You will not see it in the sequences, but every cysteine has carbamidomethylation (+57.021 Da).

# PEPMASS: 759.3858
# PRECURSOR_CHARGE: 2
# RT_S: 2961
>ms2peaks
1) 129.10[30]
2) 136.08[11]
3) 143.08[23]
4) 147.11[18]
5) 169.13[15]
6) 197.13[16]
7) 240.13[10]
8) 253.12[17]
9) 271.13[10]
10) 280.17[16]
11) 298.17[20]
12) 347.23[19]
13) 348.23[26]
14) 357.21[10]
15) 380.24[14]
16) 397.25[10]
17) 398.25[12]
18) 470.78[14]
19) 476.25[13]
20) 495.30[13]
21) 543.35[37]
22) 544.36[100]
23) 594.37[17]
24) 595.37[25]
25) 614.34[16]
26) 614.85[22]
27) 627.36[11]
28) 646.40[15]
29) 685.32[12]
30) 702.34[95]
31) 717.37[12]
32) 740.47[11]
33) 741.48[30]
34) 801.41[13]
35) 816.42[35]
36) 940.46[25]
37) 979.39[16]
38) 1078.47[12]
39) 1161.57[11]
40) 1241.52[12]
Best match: KEVSCLVPESNQK
Match probability: 90%
Chemical formula: C63H108N18O23S
Theoretical neutral mass: 1516.7555 Da
Error: +1.0 ppm
Explained intensity: 31%
Cleavages seen: 5 of 12
Protein match: S-adenosylmethionine-dependent nucleotide dehydratase RSAD2 (RSAD2, Q8WXG1)
Location: 284-296
Measured neutral mass: 1516.757 Da
Termini: one end was not made by the enzyme
Stretches of unproven order: K1-V3, S4-L6, P8-E9, S10-Q12
Fragment assignments: 147.11: y1+, 476.25: y4+, 702.34: y6+, 801.41: y7+, 1161.57: y10+, 357.21: b3+, 717.37: b6+, 816.42: b7+, 129.10: y1-H2O+, 685.32: y6-NH3+, 240.13: b2-H2O+

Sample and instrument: Species of origin: Homo sapiens. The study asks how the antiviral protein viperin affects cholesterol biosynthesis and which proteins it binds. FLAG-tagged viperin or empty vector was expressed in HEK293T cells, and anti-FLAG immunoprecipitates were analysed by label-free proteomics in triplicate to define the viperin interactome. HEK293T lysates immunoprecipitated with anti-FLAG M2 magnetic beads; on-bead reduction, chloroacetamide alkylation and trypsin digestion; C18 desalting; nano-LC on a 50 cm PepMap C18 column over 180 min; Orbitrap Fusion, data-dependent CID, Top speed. The proteins underwent trypsin digestion. Spectra were acquired by HCD fragmentation; the instrument was Orbitrap Fusion.